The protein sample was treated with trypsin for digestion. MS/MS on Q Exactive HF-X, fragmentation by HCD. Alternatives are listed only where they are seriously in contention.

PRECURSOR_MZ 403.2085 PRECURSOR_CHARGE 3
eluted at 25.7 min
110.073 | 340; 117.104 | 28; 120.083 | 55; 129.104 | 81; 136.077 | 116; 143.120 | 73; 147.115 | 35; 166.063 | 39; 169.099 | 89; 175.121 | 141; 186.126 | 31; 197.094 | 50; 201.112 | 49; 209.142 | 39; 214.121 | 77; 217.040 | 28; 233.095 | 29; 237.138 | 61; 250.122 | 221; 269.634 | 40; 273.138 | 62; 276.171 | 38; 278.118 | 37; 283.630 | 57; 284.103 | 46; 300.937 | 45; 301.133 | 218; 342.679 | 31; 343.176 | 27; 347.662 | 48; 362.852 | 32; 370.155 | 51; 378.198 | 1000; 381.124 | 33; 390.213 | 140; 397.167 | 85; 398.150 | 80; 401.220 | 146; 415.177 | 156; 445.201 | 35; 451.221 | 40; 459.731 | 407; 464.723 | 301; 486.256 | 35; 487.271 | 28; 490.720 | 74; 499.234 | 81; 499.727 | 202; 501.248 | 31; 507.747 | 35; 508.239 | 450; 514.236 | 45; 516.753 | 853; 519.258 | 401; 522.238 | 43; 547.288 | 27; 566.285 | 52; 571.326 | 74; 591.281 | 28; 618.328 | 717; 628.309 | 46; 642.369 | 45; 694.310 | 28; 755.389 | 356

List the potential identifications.
AGHYHAGLPER, confident

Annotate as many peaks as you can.
- y1+, 175.121
- y3+, 401.220
- y3++, 201.112
- y5+, 571.326
- y6+, 642.369
- y7++, 390.213
- b5++, 283.630
- b7+, 694.310
- b7++, 347.662
- b10-H2O++, 508.239
- H immonium, 110.073
- Y immonium, 136.077

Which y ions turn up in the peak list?
y1, y3, y5, y6 and y7.